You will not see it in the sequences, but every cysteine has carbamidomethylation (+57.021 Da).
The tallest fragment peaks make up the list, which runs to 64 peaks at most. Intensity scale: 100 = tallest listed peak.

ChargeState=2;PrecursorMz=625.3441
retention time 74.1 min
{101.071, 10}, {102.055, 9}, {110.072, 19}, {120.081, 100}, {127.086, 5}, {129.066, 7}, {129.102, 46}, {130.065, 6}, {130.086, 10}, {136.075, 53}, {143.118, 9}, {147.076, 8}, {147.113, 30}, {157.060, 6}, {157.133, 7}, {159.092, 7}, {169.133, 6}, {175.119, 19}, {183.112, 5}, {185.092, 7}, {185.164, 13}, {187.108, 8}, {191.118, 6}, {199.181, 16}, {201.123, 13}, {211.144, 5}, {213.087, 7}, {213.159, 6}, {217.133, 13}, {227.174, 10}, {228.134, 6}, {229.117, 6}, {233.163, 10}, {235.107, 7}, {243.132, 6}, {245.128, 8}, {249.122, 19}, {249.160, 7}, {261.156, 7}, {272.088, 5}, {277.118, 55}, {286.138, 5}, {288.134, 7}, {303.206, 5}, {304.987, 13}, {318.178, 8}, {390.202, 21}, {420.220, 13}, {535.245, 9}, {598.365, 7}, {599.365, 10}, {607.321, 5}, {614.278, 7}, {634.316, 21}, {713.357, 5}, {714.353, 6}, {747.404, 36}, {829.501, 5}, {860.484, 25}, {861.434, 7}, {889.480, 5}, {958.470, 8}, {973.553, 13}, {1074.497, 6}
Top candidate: FEIIIVDTSGR, confident, 99%
Mods: none
Molecular formula: C56H92N14O18
Error: +1.8 ppm
Share of listed intensity explained: 39%
Backbone bonds with an ion: 7 of 10
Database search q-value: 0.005
Neutral mass: 1248.674 Da
Order taken from the database: F1-E2, T8-G10
Annotated peaks: 175.119 y1 | 420.220 y4 | 535.245 y5 | 634.316 y6 | 747.404 y7 | 860.484 y8 | 277.118 b2 | 390.202 b3 | 598.365 b5-H2O | 249.122 a2 | 102.055 Imm-E | 120.081 Imm-F

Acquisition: Digestion enzyme: trypsin. The spectra come from Q Exactive HF-X, and fragmentation was by HCD.